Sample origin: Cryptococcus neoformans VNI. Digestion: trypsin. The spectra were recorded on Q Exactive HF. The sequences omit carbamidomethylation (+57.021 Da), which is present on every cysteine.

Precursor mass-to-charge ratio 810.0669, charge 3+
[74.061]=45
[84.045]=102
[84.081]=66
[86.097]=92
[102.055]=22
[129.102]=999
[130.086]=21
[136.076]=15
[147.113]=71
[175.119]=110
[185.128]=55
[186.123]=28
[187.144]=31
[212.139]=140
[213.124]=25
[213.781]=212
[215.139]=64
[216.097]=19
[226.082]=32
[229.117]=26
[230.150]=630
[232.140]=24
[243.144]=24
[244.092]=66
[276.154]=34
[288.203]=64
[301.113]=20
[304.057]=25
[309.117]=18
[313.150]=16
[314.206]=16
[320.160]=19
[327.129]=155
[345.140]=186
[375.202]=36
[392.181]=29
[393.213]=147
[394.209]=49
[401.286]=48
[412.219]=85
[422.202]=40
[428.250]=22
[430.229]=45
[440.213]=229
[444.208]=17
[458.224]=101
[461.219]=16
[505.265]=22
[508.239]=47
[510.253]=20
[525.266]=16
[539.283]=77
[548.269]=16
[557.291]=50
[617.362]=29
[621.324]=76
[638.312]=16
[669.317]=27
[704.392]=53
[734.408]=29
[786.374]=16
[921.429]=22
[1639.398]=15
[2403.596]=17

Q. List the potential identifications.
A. TKYDIIIDESSNKPGEQSFEK
Est. probability: 99%

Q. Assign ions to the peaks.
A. 74.061 is y1^2+, 84.045 is immonium E-H2O, 84.081 is immonium K-NH3, 86.097 is immonium L/I, 102.055 is immonium E, 129.102 is y1-H2O, 130.086 is y1-NH3, 136.076 is immonium Y, 147.113 is y1, 212.139 is b2-H2O, 213.124 is b2-NH3, 230.150 is b2, 276.154 is y2, 375.202 is b3-H2O, 392.181 is internal YDI, 393.213 is b3, 412.219 is internal KPGE, 461.219 is y8^2+, 505.265 is internal YDII, 508.239 is b4, 510.253 is y4, 525.266 is y9^2+, 621.324 is b5, 638.312 is y5, 669.317 is y12^2+, 734.408 is b6, 921.429 is y8
Further peaks fit a co-eluting peptide: ENTIVNNESSEIIR [z=2] - 175.119 is y1, 244.092 is b2, 288.203 is y2, 345.140 is b3, 401.286 is y3, 458.224 is b4, 557.291 is b5, 617.362 is y5, 704.392 is y6